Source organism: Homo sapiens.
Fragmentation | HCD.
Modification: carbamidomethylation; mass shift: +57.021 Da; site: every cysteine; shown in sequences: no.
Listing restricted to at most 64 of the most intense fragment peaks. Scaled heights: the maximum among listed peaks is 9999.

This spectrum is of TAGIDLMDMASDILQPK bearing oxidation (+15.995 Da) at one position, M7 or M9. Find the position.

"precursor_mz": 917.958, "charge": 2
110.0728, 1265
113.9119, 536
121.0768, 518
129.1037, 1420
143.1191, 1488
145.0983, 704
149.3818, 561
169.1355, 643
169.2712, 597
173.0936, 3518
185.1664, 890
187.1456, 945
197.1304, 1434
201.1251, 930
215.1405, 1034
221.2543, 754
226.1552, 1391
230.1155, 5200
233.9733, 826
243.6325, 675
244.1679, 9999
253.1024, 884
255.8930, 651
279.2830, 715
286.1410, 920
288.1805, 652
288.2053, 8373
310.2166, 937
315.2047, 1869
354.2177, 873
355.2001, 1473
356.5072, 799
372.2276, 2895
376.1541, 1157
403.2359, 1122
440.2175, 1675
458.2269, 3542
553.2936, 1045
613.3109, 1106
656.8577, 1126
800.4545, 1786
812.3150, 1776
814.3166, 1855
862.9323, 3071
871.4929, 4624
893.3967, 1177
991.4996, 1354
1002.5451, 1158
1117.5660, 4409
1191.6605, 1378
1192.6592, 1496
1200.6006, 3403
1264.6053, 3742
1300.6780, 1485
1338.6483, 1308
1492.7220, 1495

Assigned site M7: TAGIDLM[Oxidation]DMASDILQPK. A fit to y9 at 1002.5451 and y10 at 1117.5660 is obtained with M7 and not with M9.

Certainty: 99%
Interpreted peaks: 129.1037 y1-18, 145.0983 a2, 173.0936 b2, 226.1552 y2-18, 230.1155 b3, 244.1679 y2, 286.1410 int GID, 354.2177 y3-18, 355.2001 y3-17, 372.2276 y3, 376.1541 int DLM[Oxidation], 440.2175 b5-18, 458.2269 b5, 800.4545 y7, 871.4929 y8, 1002.5451 y9, 1117.5660 y10, 1200.6006 y11-64, 1264.6053 y11, 1492.7220 y13